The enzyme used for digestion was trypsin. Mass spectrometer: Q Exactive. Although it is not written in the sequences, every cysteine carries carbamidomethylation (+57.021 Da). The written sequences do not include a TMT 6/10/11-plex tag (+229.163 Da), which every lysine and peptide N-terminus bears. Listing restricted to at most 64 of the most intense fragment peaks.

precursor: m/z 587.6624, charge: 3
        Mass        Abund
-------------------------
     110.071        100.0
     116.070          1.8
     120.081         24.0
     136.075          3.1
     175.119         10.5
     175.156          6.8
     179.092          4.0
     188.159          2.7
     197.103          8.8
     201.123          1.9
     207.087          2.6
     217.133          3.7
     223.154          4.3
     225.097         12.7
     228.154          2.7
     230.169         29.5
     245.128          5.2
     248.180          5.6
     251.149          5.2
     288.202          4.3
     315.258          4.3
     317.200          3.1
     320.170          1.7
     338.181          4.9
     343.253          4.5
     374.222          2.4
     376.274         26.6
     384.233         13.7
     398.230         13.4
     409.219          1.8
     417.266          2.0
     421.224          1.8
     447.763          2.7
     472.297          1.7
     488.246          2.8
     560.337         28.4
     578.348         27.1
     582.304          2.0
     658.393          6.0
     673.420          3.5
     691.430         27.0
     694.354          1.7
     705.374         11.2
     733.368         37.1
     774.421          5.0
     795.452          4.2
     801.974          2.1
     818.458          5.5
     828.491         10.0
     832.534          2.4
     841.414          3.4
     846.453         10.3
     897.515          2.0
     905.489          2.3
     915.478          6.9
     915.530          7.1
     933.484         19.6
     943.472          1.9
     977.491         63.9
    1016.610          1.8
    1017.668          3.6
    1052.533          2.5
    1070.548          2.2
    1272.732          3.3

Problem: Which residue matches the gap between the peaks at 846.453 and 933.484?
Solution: Gap 87.031: serine (S), residue mass 87.032.

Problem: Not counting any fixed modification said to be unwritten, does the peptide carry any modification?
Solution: Yes, specifically oxidation on W10.

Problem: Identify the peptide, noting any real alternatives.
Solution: SGDPFISHLW[+15.9949]K [highly likely]

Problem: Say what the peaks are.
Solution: 110.071 imm(H); 120.081 imm(F); 197.103 int(SH-CO); 201.123 int(IS); 207.087 int(SH-H2O); 217.133 int(PF-CO); 223.154 int(HL-CO); 225.097 int(SH); 230.169 intact tag; 245.128 int(PF); 251.149 int(HL); 317.200 b1; 320.170 int(ISH-H2O); 338.181 int(ISH); 374.222 b2; 376.274 y1; 560.337 y2-H2O; 578.348 y2; 582.304 int(PFISH); 673.420 y3-H2O; 691.430 y3; 705.374 a5; 733.368 b5; 818.458 a6; 828.491 y4; 846.453 b6; 897.515 y5-H2O; 905.489 a7; 915.478 b7-H2O; 915.530 y5; 933.484 b7; 1052.533 b8-H2O; 1070.548 b8; 1272.732 y8

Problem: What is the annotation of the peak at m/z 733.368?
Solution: m/z 733.368 represents b5, namely the first 5 residues (SGDPF), charge 1+.

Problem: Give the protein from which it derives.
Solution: Myosin motor domain-containing protein (NEMVEDRAFT_v1g4553, A7RUF9), residues 88 to 98.